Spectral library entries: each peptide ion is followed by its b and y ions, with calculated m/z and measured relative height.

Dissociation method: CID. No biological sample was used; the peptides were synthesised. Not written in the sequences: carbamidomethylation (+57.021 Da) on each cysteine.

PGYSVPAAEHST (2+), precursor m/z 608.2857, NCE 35
318.145=7 b3
344.156=3 y3
405.177=4 b4
406.201=1 y8²⁺
449.717=1 y9²⁺
473.199=2 y4
504.245=26 b5
505.241=14 b10²⁺
531.249=2 y10²⁺
544.236=4 y5
548.757=14 b11²⁺
615.273=1 y6
712.326=100 y7
743.372=2 b8
811.394=7 y8
872.415=3 b9
898.427=8 y9
1009.474=2 b10
1061.490=4 y10
1118.511=3 y11

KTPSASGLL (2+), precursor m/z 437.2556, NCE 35
132.102=15 y1
230.150=12 b2
245.186=3 y2
302.207=3 y3
315.166=2 b7²⁺
327.203=2 b3
371.708=36 b8²⁺
389.239=8 y4
414.235=11 b4
460.277=3 y5
485.272=9 b5
547.309=3 y6
572.304=6 b6
629.325=16 b7
644.361=28 y7
742.409=100 b8

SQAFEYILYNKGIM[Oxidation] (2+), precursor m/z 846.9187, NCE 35
287.135=4 b3
336.159=4 y3
434.203=2 b4
464.254=12 y4
484.268=18 y8²⁺
563.246=10 b5
565.799=4 y9²⁺
578.297=43 y5
630.321=4 y10²⁺
679.343=33 b11²⁺
703.855=4 y11²⁺
707.854=18 b12²⁺
726.309=16 b6
739.373=8 y12²⁺
741.360=100 y6
764.396=20 b13²⁺
803.403=6 y13²⁺
839.393=2 b7
854.444=39 y7
952.477=41 b8
967.528=43 y8
1115.541=29 b9
1130.591=31 y9
1229.584=8 b10
1259.634=18 y10
1357.679=8 b11
1406.702=8 y11
1414.700=10 b12
1477.740=8 y12
1527.784=57 b13

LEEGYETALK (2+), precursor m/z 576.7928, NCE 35
243.134=29 b2
260.197=2 y2
331.234=2 y3
372.177=8 b3
429.198=2 b4
432.282=6 y4
455.729=6 y8²⁺
520.251=2 y9²⁺
561.324=11 y5
592.261=2 b5
721.304=2 b6
724.388=8 y6
781.409=32 y7
822.352=1 b7
893.389=3 b8
910.452=100 y8
1006.473=6 b9
1039.494=5 y9

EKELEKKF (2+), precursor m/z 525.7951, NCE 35
166.086=4 y1
258.145=5 b2
276.163=1 y4²⁺
294.181=9 y2
379.208=2 b6²⁺
387.187=7 b3
422.276=16 y3
443.256=100 b7²⁺
461.274=14 y7²⁺
500.271=2 b4
551.319=3 y4
629.314=10 b5
664.403=4 y5
757.409=9 b6
793.445=10 y6
885.504=3 b7
921.540=2 y7

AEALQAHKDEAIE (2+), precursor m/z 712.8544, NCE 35
261.145=1 y2
272.124=8 b3
385.208=3 b4
461.224=2 y4
482.746=7 b9²⁺
513.267=3 b5
520.754=2 y9²⁺
547.267=8 b10²⁺
577.296=4 y10²⁺
582.786=53 b11²⁺
584.304=7 b6
612.815=22 y11²⁺
639.328=100 b12²⁺
677.336=3 y12²⁺
704.346=2 y6
721.363=5 b7
841.405=10 y7
849.458=2 b8
912.442=13 y8
964.485=6 b9
1040.501=3 y9
1093.527=6 b10
1164.564=11 b11
1277.648=1 b12

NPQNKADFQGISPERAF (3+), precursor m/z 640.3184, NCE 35
310.164=7 y5²⁺
340.162=3 b3
353.680=11 y6²⁺
384.685=1 b7²⁺
393.224=3 y3
410.222=4 y7²⁺
438.732=4 y8²⁺
454.204=3 b4
458.220=3 b8²⁺
502.762=5 y9²⁺
522.267=21 y4
550.760=20 b10²⁺
576.296=9 y10²⁺
582.299=6 b5
607.302=52 b11²⁺
619.320=71 y5
633.809=2 y11²⁺
650.818=11 b12²⁺
653.337=3 b6
669.328=2 y12²⁺
699.344=4 b13²⁺
706.352=100 y6
733.375=2 y13²⁺
763.865=4 b14²⁺
768.363=6 b7
790.397=16 y14²⁺
819.436=10 y7
841.916=4 b15²⁺
854.426=8 y15²⁺
876.457=41 y8
877.434=46 b16²⁺
902.952=3 y16²⁺
915.432=5 b8
1004.516=2 y9
1043.490=4 b9
1100.512=4 b10
1213.596=2 b11